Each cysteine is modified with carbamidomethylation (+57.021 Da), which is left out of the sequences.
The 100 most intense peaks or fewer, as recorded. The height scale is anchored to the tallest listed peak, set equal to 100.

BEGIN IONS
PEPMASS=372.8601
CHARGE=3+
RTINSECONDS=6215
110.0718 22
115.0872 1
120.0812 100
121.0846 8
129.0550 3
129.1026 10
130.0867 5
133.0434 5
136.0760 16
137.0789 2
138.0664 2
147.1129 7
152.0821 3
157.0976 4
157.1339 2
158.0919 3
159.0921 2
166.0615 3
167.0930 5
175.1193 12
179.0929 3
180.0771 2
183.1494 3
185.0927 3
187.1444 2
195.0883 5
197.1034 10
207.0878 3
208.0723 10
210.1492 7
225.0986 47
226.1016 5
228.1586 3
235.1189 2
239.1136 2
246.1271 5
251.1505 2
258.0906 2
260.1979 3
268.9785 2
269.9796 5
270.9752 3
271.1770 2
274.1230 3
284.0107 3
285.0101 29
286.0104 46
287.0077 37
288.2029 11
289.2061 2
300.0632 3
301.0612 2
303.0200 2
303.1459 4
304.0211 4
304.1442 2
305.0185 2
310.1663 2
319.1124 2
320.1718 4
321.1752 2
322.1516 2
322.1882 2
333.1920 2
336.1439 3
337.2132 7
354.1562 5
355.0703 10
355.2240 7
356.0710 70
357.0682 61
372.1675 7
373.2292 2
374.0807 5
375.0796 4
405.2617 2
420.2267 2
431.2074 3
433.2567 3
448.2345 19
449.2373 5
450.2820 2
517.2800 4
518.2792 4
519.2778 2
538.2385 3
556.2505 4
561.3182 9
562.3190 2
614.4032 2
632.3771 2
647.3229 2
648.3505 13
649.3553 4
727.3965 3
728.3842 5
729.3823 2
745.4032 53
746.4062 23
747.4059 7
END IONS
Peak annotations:
ion	m/z
y1 +R	175.12
y2 +L	288.20
y3 +C	448.23
y4 +L	561.32
y5 +S	648.35
y6 +P	745.40
b5	556.25
y1-NH3	158.09
y2-NH3	271.18
y3-NH3	431.21
y6-H2O	727.40
b3-H2O	354.16
b5-H2O	538.24
internal-SHP	322.15
imm H	110.07
imm F	120.08
imm C(cam)	133.04
imm F 13C	121.08
y2 13C	289.21
y3 13C	449.24
y4 13C	562.32
y5 13C	649.36
y6 13C	746.41
y6 13C2	747.41
Candidate sequences:
1. FSHPSLCLR (99%)
Modifications: only the fixed ones
Molecular formula: C49H77N15O13S
Theoretical neutral mass: 1115.5546 Da
Mass error: +3.5 ppm
Share of listed intensity explained: 37%
Taxon: Homo sapiens
Observed mass: 1115.558 Da

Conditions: The specimen is from Homo sapiens. Sample details: strain: HEK293T; material: cells; method: Q Exactive, data-dependent MS/MS. The digest was prepared with trypsin. The fragmentation method was HCD.